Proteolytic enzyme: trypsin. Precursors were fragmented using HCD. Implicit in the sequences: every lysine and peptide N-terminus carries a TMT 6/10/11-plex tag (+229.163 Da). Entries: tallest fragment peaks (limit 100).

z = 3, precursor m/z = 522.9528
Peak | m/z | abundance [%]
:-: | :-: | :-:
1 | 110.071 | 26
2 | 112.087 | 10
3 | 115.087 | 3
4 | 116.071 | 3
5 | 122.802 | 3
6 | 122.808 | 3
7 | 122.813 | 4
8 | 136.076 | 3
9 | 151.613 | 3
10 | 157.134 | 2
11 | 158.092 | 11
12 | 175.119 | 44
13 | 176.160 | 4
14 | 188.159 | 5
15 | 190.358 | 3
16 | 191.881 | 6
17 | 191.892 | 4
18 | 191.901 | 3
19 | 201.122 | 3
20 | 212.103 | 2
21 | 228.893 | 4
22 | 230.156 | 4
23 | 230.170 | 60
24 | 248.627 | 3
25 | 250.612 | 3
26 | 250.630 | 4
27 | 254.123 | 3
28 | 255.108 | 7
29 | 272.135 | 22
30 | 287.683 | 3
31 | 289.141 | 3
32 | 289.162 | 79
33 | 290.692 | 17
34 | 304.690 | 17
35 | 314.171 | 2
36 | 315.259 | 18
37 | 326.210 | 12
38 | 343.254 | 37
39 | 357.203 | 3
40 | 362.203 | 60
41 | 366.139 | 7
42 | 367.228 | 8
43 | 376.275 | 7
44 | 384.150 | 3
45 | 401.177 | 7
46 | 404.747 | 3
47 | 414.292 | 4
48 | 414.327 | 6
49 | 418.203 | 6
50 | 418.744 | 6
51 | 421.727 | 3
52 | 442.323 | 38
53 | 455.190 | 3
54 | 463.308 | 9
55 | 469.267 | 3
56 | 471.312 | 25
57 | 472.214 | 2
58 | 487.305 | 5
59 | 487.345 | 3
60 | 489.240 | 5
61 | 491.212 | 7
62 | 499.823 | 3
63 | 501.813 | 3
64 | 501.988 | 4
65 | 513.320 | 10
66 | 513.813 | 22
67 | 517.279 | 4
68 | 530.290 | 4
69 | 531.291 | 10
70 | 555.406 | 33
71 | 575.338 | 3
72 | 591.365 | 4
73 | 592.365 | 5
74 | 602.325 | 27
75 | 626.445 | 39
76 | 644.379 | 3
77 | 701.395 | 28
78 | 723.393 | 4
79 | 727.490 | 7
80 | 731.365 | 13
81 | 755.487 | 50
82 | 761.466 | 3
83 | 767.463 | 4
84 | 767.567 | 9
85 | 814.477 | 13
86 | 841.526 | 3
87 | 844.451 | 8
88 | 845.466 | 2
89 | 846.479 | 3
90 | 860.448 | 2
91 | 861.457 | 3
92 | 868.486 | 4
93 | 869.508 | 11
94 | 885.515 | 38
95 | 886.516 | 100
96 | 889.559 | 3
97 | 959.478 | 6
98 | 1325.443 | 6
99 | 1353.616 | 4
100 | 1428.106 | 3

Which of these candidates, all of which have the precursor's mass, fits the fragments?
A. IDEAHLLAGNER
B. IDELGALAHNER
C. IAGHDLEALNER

Answer: C (IAGHDLEALNER).

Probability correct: 90%
Other contenders: IAGHDLEALENR (5%)
Peak assignments (first sequence): tag ion (230.170) | b5(2+) (362.203) | y1 (175.119) | b1 (343.254) | y5 (602.325) | imm H (110.071) | b3 (471.312) | a1 (315.259) | b4(2+) (304.690) | y6 (731.365) | y1-17 (158.092) | imm R-17 (112.087) | y4 (531.291) | y7 (844.451) | y3-17 (401.177) | y3 (418.203) | b6(2+) (418.744) | y8 (959.478) | b5 (723.393) | parent-17(3+) (517.279) | b2 (414.292) | internal LEA (314.171)
Looks chimeric with: LVLAENR (2+), giving y2 (289.162) | b2 (442.323) | y4 (489.240) | b3 (555.406) | b4 (626.445) | y6 (701.395) | b5 (755.487)